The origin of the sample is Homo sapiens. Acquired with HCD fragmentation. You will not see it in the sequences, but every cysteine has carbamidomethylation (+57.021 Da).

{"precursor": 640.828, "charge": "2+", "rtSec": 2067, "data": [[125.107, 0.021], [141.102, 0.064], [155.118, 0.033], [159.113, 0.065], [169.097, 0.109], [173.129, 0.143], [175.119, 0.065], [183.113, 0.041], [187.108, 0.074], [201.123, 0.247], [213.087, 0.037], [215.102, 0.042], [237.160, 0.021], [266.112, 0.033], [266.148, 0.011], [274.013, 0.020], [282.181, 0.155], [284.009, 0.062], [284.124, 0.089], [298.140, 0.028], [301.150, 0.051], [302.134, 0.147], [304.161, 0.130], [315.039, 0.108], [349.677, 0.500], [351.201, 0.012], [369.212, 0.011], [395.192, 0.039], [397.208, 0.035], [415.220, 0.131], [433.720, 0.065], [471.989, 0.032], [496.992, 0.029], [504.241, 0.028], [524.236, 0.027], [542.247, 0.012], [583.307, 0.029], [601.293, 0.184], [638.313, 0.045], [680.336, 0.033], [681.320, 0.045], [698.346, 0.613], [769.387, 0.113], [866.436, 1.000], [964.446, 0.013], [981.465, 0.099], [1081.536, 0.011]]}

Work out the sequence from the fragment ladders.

The neutral mass calculated from the precursor m/z 640.828 and charge 2+ is 1279.641 Da.

y ladder from the C-terminus, baseline water + proton = 19.018:
y1 175.119: +156.101 = R
y2 304.161: +129.042 = E
y4 504.241: +200.080 = a mass that would fit A + E
y5 601.293: +97.052 = P
y6 698.346: +97.053 = P
y7 769.387: +71.041 = A
y8 866.436: +97.049 = P
y9 981.465: +115.029 = D
Delta (MH+ - last y): 299.18 = a stretch that the mass alone does not identify

From a start of one proton (1.007), the b ions read from the N-terminal end:
b2 201.123: +200.116 = a mass that would fit L/I + S, or T + V
b4 415.220: +214.097 = a mass that would fit D + V
b6 583.307: +168.087 = a mass that would fit A + P

From b 201.123, y 981.465 and the neutral mass: 99.07 = V

These singly charged ions give only part of the sequence: <gap 200.116>VDPAPP<gap 200.080>ER.

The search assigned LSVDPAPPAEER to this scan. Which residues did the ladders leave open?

LS accounts for the 200.116 gap (calc. 200.116).
AE accounts for the 200.080 gap (calc. 200.080).
Total: 1279.641 Da calculated, 1279.641 Da from the precursor.

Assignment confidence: 99%
Fragment assignments: 141.102 = int. PA-CO | 159.113 = int. SV-CO | 169.097 = int. PA | 173.129 = a2 | 175.119 = y1 | 183.113 = b2-H2O | 187.108 = int. SV | 201.123 = b2 | 213.087 = int. DP | 215.102 = int. VD | 266.148 = int. PAP | 282.181 = b3-H2O | 284.124 = int. DPA | 298.140 = int. PAE | 302.134 = int. SVD | 304.161 = y2 | 349.677 = y6 2+ | 395.192 = int. PPAE | 397.208 = b4-H2O | 415.220 = b4 | 433.720 = y8 2+ | 504.241 = y4 | 524.236 = int. PPAEE | 583.307 = b6 | 601.293 = y5 | 680.336 = y6-H2O | 681.320 = y6-NH3 | 698.346 = y6 | 769.387 = y7 | 866.436 = y8 | 964.446 = y9-NH3 | 981.465 = y9